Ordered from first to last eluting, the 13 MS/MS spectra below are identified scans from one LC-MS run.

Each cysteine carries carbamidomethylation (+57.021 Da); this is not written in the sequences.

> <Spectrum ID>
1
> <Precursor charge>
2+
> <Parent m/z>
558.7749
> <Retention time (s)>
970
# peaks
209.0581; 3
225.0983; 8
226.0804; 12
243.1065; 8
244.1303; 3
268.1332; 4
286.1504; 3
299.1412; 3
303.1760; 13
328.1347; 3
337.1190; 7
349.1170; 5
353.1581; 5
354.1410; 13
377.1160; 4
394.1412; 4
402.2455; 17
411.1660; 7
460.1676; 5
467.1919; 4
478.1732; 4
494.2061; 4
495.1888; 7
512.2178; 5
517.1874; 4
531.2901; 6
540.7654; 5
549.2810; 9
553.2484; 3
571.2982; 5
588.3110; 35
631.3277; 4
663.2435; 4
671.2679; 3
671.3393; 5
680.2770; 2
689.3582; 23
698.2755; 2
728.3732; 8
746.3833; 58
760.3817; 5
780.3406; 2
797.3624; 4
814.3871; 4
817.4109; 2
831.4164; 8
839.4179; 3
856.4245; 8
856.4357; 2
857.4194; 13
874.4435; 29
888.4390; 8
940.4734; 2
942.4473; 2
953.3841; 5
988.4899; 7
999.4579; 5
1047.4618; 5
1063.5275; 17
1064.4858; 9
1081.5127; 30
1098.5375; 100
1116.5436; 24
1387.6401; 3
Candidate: QNQGTGEVQR
Est. probability: 99%
Elemental formula: C43H73N17O18
Monoisotopic mass: 1115.5319 Da
Precursor mass error: +3.0 ppm
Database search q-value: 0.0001
Identified fragments: 225.0983 [b2-H2O]; 226.0804 [b2-NH3]; 243.1065 [b2]; 286.1504 [y2-NH3]; 303.1760 [y2]; 353.1581 [b3-H2O]; 354.1410 [b3-NH3]; 402.2455 [y3]; 411.1660 [b4-NH3]; 512.2178 [b5-NH3]; 531.2901 [y4]; 588.3110 [y5]; 671.3393 [y6-H2O]; 689.3582 [y6]; 698.2755 [b7-NH3]; 728.3732 [y7-H2O]; 746.3833 [y7]; 856.4245 [y8-H2O]; 857.4194 [y8-NH3]; 874.4435 [y8]; 988.4899 [y9]; 1116.5436 [prec]

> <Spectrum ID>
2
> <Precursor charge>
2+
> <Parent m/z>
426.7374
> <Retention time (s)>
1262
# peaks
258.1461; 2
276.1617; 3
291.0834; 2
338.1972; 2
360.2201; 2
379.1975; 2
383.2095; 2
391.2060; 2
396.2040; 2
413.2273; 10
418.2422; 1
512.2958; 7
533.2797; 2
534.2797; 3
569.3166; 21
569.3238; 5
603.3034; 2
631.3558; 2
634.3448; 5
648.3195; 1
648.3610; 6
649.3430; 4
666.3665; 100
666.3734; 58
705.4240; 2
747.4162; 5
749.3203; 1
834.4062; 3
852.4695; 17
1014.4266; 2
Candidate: SVPGVHTR
Est. probability: 99%
Elemental formula: C36H61N13O11
Monoisotopic mass: 851.4613 Da
Precursor mass error: -1.3 ppm
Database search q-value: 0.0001
Identified fragments: 396.2040 [y3-NH3]; 413.2273 [y3]; 512.2958 [y4]; 569.3166 [y5]; 648.3610 [y6-H2O]; 649.3430 [y6-NH3]; 666.3665 [y6]; 852.4695 [prec]

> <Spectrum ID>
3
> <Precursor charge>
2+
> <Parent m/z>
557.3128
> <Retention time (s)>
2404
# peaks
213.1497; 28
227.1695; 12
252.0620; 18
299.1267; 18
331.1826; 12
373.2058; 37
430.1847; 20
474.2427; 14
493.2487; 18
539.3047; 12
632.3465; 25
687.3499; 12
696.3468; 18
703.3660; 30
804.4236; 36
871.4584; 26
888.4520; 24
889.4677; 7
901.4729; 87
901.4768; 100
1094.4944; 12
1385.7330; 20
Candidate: VIPTAGTTPEK
Est. probability: 90%
Elemental formula: C49H84N12O17
Monoisotopic mass: 1112.6077 Da
Precursor mass error: +3.0 ppm
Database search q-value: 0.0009
Identified fragments: 373.2058 [y3]; 703.3660 [y7]; 804.4236 [y8]; 901.4729 [y9]

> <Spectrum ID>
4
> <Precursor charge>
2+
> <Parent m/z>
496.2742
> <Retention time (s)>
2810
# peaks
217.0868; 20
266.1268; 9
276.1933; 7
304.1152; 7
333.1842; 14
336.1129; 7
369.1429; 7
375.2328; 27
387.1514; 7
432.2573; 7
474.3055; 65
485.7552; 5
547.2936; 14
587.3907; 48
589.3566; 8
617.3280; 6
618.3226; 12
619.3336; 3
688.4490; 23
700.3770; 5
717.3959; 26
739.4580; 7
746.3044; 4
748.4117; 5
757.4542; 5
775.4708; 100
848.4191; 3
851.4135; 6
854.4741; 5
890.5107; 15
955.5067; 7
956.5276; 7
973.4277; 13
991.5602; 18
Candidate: TDSTLVVTR
Est. probability: 99%
Elemental formula: C41H74N12O16
Monoisotopic mass: 990.5346 Da
Precursor mass error: -0.7 ppm
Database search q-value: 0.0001
Identified fragments: 304.1152 [b3]; 375.2328 [y3]; 387.1514 [b4-H2O]; 474.3055 [y4]; 587.3907 [y5]; 757.4542 [y7-H2O]; 775.4708 [y7]

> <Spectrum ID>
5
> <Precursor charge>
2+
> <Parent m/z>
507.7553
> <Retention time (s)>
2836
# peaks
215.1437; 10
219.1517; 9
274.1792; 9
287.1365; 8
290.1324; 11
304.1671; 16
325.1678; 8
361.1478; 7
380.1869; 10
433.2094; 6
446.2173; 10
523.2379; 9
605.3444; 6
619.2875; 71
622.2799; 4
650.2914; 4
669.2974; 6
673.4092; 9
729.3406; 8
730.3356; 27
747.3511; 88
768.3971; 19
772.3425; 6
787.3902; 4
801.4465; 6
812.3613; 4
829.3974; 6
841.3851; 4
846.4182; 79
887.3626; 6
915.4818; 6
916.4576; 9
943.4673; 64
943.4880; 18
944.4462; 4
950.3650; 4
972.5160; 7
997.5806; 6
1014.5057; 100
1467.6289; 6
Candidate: APVQWEER
Est. probability: 99%
Elemental formula: C45H67N13O14
Monoisotopic mass: 1013.4930 Da
Precursor mass error: +3.0 ppm
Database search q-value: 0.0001
Identified fragments: 287.1365 [y2-NH3]; 304.1671 [y2]; 433.2094 [y3]; 619.2875 [y4]; 729.3406 [y5-H2O]; 730.3356 [y5-NH3]; 747.3511 [y5]; 829.3974 [y6-NH3]; 846.4182 [y6]; 943.4673 [y7]; 1014.5057 [prec]

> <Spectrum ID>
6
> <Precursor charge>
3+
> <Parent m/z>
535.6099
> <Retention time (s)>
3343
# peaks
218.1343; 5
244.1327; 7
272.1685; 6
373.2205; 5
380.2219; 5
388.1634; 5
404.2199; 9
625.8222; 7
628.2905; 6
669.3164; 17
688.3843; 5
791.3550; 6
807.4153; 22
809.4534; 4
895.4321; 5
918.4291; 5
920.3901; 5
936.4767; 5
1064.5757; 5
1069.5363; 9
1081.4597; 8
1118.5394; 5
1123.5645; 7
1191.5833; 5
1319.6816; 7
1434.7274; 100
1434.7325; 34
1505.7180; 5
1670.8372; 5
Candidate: GLPSADKEPYETVAK
Est. probability: 90%
Elemental formula: C71H113N17O25
Monoisotopic mass: 1603.8094 Da
Precursor mass error: -0.9 ppm
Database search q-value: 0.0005
Identified fragments: 244.1327 [internal DK]; 404.2199 [y7^2]; 625.8222 [y11^2]; 936.4767 [y8]; 1064.5757 [y9]; 1434.7274 [y13]

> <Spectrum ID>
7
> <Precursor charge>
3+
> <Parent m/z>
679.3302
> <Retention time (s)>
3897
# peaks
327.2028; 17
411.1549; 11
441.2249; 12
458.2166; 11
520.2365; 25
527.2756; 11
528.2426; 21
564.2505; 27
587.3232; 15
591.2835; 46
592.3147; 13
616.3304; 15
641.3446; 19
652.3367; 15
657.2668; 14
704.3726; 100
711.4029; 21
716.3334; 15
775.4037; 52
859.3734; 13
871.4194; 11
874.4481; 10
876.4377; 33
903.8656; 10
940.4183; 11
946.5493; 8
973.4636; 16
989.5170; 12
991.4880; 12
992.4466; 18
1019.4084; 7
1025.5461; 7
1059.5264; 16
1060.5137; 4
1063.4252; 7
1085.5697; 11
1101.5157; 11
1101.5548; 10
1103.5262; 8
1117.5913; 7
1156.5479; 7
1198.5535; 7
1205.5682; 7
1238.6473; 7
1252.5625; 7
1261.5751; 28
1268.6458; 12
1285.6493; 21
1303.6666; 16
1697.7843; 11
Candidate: VAVSTEM[+15.9949]PSQNTALAEM[+15.9949]PK
Est. probability: 90%
Elemental formula: C84H142N22O32S2
Monoisotopic mass: 2034.9602 Da
Precursor mass error: +4.2 ppm
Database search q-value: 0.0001
Identified fragments: 327.2028 [y3-CH4SO]; 520.2365 [y4]; 528.2426 [internal PSQNT]; 591.2835 [y5]; 704.3726 [y6]; 711.4029 [y7-CH4SO]; 716.3334 [b7-H2O]; 775.4037 [y7]; 876.4377 [y8]; 973.4636 [y9-NH3]; 1101.5157 [y10-NH3]; 1205.5682 [y11]; 1238.6473 [y12-CH4SO]; 1261.5751 [b12]

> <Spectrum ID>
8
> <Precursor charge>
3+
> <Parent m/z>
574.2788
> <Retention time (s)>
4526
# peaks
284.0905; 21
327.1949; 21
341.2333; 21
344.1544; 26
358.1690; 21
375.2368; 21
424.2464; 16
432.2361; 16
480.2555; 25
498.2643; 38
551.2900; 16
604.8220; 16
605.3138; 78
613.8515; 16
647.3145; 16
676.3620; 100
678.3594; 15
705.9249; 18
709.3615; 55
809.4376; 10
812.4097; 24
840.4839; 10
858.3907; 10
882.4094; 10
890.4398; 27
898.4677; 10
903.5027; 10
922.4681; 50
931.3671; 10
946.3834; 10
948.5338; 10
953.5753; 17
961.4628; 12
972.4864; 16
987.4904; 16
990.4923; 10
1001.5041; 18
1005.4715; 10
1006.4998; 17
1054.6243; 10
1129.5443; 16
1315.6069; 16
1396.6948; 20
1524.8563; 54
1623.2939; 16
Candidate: QIQQM[+15.9949]ADDVATELDK
Est. probability: 90%
Elemental formula: C70H117N19O29S
Monoisotopic mass: 1719.7985 Da
Precursor mass error: +9.3 ppm
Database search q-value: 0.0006
Identified fragments: 480.2555 [b4-H2O]; 498.2643 [b4]; 605.3138 [y5]; 676.3620 [y6]; 890.4398 [y8]; 946.3834 [b8]; 1005.4715 [y9]

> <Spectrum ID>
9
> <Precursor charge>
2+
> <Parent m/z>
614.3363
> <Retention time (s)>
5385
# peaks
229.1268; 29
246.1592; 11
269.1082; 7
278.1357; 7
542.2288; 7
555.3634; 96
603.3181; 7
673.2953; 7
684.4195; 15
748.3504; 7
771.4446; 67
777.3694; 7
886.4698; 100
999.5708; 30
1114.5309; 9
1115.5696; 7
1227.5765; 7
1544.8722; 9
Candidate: LDIDSEPIVAR
Est. probability: 90%
Elemental formula: C53H90N14O19
Monoisotopic mass: 1226.6507 Da
Precursor mass error: +6.0 ppm
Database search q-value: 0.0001
Identified fragments: 229.1268 [y2-NH3]; 246.1592 [y2]; 555.3634 [y5]; 673.2953 [b6]; 684.4195 [y6]; 771.4446 [y7]; 886.4698 [y8]; 999.5708 [y9]

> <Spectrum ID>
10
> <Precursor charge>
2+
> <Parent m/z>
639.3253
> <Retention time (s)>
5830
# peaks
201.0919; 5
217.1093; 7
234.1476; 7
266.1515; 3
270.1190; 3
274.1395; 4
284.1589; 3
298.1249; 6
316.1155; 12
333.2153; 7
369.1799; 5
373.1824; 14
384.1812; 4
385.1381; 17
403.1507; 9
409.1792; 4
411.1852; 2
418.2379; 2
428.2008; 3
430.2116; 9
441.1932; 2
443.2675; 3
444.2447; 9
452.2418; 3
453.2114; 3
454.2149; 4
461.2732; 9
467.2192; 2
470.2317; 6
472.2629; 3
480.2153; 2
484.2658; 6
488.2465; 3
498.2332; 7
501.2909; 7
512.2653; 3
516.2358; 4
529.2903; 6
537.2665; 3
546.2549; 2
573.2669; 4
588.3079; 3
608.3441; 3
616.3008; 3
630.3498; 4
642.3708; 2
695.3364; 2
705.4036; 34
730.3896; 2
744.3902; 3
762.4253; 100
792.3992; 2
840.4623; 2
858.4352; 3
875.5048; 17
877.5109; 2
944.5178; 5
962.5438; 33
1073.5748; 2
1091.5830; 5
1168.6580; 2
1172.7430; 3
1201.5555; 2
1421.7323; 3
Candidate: DAESLGPFQVSK
Est. probability: 99%
Elemental formula: C56H88N14O20
Monoisotopic mass: 1276.6299 Da
Precursor mass error: +4.8 ppm
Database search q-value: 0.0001
Identified fragments: 234.1476 [y2]; 316.1155 [b3]; 333.2153 [y3]; 385.1381 [b4-H2O]; 403.1507 [b4]; 430.2116 [internal GPFQ]; 443.2675 [y4-H2O]; 444.2447 [y4-NH3]; 461.2732 [y4]; 472.2629 [internal PFQV]; 498.2332 [b5-H2O]; 516.2358 [b5]; 573.2669 [b6]; 608.3441 [y5]; 705.4036 [y6]; 762.4253 [y7]; 875.5048 [y8]; 944.5178 [y9-H2O]; 962.5438 [y9]; 1073.5748 [y10-H2O]; 1091.5830 [y10]

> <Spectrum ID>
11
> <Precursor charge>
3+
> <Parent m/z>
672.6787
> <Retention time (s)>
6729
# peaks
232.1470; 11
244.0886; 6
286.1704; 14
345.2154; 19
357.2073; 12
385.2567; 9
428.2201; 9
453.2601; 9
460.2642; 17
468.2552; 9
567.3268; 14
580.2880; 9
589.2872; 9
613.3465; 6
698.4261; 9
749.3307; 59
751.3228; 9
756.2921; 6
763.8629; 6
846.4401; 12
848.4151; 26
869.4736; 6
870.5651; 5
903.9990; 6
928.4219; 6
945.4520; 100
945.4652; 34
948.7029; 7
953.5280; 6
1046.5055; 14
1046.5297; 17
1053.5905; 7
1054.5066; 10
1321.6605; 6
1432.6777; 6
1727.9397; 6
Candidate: TALVAQLDGTTPVCEDIGR
Est. probability: 90%
Elemental formula: C84H142N24O31S
Monoisotopic mass: 2014.9994 Da
Precursor mass error: +7.4 ppm
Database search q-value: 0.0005
Identified fragments: 286.1704 [b3]; 589.2872 [y5]; 749.3307 [y6]; 869.4736 [b9]; 928.4219 [y8-NH3]; 945.4520 [y8]; 1046.5055 [y9]; 1432.6777 [y13]

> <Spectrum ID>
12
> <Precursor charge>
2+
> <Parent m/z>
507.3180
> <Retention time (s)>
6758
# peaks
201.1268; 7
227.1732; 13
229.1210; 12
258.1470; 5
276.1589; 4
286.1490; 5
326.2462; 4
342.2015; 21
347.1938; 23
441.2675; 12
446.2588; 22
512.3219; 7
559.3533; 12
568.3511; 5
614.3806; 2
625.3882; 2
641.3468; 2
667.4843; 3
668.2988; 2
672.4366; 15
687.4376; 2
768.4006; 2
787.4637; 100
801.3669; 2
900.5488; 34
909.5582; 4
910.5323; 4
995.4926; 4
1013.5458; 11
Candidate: LLDLLVAEK
Est. probability: 99%
Elemental formula: C47H84N10O14
Monoisotopic mass: 1012.6168 Da
Precursor mass error: +4.5 ppm
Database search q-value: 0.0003
Identified fragments: 201.1268 [internal LD-CO]; 227.1732 [b2]; 229.1210 [internal LD]; 258.1470 [y2-H2O]; 276.1589 [y2]; 326.2462 [internal LLV]; 342.2015 [b3]; 347.1938 [y3]; 446.2588 [y4]; 559.3533 [y5]; 672.4366 [y6]; 787.4637 [y7]; 900.5488 [y8]

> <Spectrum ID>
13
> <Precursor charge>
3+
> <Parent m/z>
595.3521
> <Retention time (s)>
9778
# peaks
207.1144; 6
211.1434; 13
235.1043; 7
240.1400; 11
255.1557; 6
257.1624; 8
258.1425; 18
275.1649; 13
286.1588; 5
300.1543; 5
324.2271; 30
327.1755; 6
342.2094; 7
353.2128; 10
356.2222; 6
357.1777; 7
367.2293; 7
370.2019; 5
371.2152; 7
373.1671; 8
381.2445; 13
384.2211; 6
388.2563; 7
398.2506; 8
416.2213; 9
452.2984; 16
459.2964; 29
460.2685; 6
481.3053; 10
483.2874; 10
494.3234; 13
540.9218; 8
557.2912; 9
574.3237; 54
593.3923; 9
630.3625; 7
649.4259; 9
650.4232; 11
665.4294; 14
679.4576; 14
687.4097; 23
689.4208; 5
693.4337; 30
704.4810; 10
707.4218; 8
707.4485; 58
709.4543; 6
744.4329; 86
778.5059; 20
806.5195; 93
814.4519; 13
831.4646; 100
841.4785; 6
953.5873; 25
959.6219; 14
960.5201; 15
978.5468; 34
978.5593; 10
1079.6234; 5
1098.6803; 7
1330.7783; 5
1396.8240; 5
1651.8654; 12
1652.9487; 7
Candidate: IPIIGVGGVFSGLDALQK
Est. probability: 99%
Elemental formula: C83H138N20O23
Monoisotopic mass: 1783.0244 Da
Precursor mass error: +5.7 ppm
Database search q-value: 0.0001
Identified fragments: 211.1434 [b2]; 257.1624 [y2-H2O]; 258.1425 [y2-NH3]; 324.2271 [b3]; 357.1777 [internal GLDA]; 388.2563 [y3]; 459.2964 [y4]; 557.2912 [y5-NH3]; 574.3237 [y5]; 593.3923 [b6]; 650.4232 [b7]; 679.4576 [a8]; 687.4097 [y6]; 707.4485 [b8]; 744.4329 [y7]; 806.5195 [b9]; 831.4646 [y8]; 953.5873 [b10]; 960.5201 [y9-H2O]; 978.5468 [y9]; 1079.6234 [b12-H2O]; 1652.9487 [y17-H2O]

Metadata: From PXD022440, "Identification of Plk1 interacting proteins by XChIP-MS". Source organism: Xenopus laevis. Formaldehyde cross-linked nuclei, sonication, immunoprecipitation with anti-Plk1 or pre-immune serum on protein A Sepharose, short SDS-PAGE, in-gel trypsin digestion; nanoRSLC C18 75 cm, 180 min gradient, TripleTOF 4600, DDA top 20 CID. Sample conditions: material: chromatin immunoprecipitate from sperm nuclei replicated in egg extract; extract: formaldehyde cross-linked chromatin immunoprecipitation, in-gel tryptic digest. Protease used: trypsin. Note that the instrument was TripleTOF 4600.